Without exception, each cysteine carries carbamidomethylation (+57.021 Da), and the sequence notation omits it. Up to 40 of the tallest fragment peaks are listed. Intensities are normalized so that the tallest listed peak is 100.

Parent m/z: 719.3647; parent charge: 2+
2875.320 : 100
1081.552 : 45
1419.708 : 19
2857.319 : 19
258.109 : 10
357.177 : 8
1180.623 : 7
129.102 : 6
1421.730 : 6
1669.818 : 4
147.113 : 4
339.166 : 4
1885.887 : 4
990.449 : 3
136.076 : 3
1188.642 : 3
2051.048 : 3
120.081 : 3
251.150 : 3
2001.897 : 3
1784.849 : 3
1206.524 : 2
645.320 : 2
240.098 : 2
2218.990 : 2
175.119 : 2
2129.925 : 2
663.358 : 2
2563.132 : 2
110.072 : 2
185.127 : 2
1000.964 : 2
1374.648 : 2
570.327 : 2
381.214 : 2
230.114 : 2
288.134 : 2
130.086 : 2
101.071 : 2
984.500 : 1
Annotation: 185.127 is y1 +R[+10.0083], 984.500 is y9, 1081.552 is y10 +P, 1180.623 is y11 +V, 258.109 is b2 +QE, 357.177 is b3 +V, 240.098 is b2-H2O, 339.166 is b3-H2O, 101.071 is a1, 230.114 is a2
Leading candidate: QEVPSGENAILDR[+10.0083], 0.75; or something else, 0.25
Observed mass: 1436.715 Da

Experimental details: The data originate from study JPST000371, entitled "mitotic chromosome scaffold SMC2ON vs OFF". Taxonomy: Gallus gallus. Experimental condition: material: mitotic chromosome scaffold; silac mix: SMC2 on versus SMC2 off. Enzyme used for proteolysis: trypsin. The instrument was LTQ Orbitrap Velos.